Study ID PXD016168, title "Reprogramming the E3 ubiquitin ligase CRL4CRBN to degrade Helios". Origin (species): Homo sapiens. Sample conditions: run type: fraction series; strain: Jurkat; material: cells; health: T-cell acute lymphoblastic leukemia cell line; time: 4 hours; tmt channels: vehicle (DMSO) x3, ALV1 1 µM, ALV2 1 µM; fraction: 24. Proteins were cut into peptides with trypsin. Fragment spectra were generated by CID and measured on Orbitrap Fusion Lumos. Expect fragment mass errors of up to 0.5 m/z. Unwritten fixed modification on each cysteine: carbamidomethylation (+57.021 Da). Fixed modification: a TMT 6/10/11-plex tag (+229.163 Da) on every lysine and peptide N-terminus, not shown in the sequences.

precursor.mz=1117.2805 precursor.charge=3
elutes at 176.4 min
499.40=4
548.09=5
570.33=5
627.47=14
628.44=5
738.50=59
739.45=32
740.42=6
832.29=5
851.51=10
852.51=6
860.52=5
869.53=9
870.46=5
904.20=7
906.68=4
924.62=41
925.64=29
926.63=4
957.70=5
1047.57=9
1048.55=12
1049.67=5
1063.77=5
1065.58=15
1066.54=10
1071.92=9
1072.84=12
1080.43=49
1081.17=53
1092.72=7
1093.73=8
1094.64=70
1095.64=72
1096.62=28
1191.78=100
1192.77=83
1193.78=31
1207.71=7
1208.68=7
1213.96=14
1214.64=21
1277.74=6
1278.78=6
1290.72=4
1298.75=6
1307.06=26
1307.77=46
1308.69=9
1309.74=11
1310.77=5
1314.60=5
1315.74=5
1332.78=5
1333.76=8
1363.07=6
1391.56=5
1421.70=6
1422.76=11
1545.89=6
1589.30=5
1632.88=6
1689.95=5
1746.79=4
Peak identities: 499.40 b3, 570.33 y5, 627.47 b4, 628.44 b4 iso1, 738.50 y7, 739.45 y7 iso1, 869.53 y8, 870.46 y8 iso1, 906.68 b7-18, 924.62 b7, 925.64 b7 iso1, 957.70 b18^2, 1071.92 b20^2 or y21-17^2, 1080.43 y21^2, 1092.72 b9, 1094.64 y10, 1191.78 b10, 1192.77 b10 iso1, 1207.71 y11, 1213.96 y24^2, 1290.72 y12-18, 1307.06 b24^2
Proposed sequence: VVAQPSLPAVPQQSGGPAQTLPQMPAGPQIR (90%)
PTMs: only the fixed ones
Formula: C145[13C]4H246N41[15N]O43S
Theoretical neutral mass: 3348.8179 Da
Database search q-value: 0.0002
Species: Homo sapiens